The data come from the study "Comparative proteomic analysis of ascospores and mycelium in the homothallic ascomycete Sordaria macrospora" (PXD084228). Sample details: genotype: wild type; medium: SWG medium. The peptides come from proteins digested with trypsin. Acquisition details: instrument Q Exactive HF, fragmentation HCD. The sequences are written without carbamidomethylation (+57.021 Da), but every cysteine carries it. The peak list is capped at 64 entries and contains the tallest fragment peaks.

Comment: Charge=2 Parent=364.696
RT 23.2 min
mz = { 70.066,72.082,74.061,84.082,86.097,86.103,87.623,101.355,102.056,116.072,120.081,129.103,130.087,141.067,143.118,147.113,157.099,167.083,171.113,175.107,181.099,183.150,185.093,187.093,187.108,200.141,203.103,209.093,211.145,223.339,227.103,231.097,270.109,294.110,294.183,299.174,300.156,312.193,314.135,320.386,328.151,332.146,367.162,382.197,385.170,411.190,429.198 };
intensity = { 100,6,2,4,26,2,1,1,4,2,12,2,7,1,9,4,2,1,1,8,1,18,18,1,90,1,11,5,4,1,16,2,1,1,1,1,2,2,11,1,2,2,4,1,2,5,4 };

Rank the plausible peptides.
TTEPLPA
How sure: 95%
Alternatives: none in contention

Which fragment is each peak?
imm. P at 70.066, y2+ at 187.108, imm. L/I at 86.097, int(PL-CO) at 183.150, b2-H2O+ at 185.093, int(EP) at 227.103, b3-H2O+ at 314.135, b2+ at 203.103, a2+ at 175.107, b4-H2O+ at 411.190, int(EP-H2O) at 209.093, int(PL) at 211.145, b4+ at 429.198, imm. E at 102.056, a1+ at 74.061, int(TE) at 231.097, b3+ at 332.146, int(TEP) at 328.151